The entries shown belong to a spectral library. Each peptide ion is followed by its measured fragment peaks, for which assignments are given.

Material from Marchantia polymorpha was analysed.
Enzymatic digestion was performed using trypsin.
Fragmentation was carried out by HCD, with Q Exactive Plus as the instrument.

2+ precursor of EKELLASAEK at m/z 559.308
1) 244.1650 : 100
2) 129.1021 : 33 y1-H2O
3) 391.2329 : 30
4) 316.1647 : 28
5) 169.0968 : 25
6) 240.1337 : 17 b2-H2O
7) 860.4722 : 16 y8
8) 147.1125 : 12 y1
9) 505.2619 : 12 y5
10) 226.1541 : 11
11) 618.3433 : 11 y6
12) 731.4290 : 11 y7
13) 550.3032 : 11 p-H2O^2
14) 541.3020 : 8
15) 369.1761 : 6 b3-H2O
16) 434.2251 : 5 y4
17) 413.2170 : 5 b8-NH3^2
18) 258.1433 : 5 b2
19) 596.8189 : 5
20) 462.2719 : 5
21) 256.1648 : 4
22) 130.0858 : 4 y1-NH3
23) 494.7875 : 4 y9^2
24) 387.1872 : 4 b3
25) 175.1184 : 3
26) 222.1230 : 3
27) 842.4604 : 3 b8
28) 227.1022 : 3
29) 351.1655 : 3
30) 482.2593 : 3 b4-H2O
31) 185.1641 : 3
32) 286.1387 : 3
33) 595.3447 : 3 b5-H2O
34) 120.0807 : 3
35) 516.3116 : 3
36) 122.0811 : 3
37) 276.1545 : 3 y2
38) 373.2237 : 2
39) 102.0552 : 2 a1
40) 199.1076 : 2
41) 141.1014 : 2
42) 159.0762 : 2
43) 257.1469 : 2
44) 524.2726 : 2
45) 136.0750 : 2
46) 129.0924 : 2
47) 567.3499 : 2
48) 347.2293 : 2
49) 529.2943 : 2
50) 532.7694 : 2
51) 201.1220 : 2
52) 298.1396 : 2
53) 205.0637 : 2
54) 371.2306 : 2 int KEL
55) 632.3382 : 2
56) 213.1595 : 2
57) 431.2314 : 2
58) 195.1128 : 2
59) 813.4134 : 1
60) 515.2894 : 1
61) 158.0930 : 1
62) 347.1903 : 1 y3
63) 223.1069 : 1
64) 1068.2416 : 1
How sure: firm